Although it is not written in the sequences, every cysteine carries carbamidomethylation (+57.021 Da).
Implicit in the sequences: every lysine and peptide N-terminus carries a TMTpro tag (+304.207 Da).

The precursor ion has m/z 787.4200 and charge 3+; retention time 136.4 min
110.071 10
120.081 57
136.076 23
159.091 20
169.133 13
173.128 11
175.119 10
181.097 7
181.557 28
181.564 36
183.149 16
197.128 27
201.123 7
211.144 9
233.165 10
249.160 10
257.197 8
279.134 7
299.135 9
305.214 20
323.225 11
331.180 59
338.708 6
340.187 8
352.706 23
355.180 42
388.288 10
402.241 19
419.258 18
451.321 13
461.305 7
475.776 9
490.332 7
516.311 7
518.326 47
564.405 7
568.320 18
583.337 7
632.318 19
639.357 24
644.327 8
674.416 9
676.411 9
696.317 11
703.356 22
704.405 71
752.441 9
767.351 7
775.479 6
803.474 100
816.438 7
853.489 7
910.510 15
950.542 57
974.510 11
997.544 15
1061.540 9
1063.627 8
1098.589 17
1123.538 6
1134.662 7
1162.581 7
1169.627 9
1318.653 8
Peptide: NVWVFLATSGTLAGIM[+15.9949]GM[+15.9949]R
ID confidence: high
Mods: oxidation on M16 and oxidation on M18; Theoretical neutral mass: 2359.2353 Da; Matched intensity: 47%; Bonds covered: 10 of 18; Neutral mass: 2359.238 Da; Order not shown by the fragments: T8-L12, G14-M18
Interpreted peaks:
y1: 175.119
y6: 696.317
y7: 767.351
b1: 419.258
b2: 518.326
b3: 704.405
b4: 803.474
b5: 950.542
b6: 1063.627
b7: 1134.662
y6-CH4SO: 632.318
y7-CH4SO: 703.356
y8-CH4SO: 816.438
y10-CH4SO: 974.510
y11-CH4SO: 1061.540
y12-CH4SO: 1162.581
a2: 490.332
a3: 676.411
a4: 775.479
imm(F): 120.081
imm(W): 159.091
intact tag: 305.214

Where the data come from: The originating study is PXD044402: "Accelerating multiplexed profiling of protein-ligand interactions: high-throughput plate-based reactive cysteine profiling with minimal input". The sample was sourced from Homo sapiens. The protein sample was treated with trypsin for digestion. The instrument was Orbitrap Eclipse, and the fragmentation method was HCD.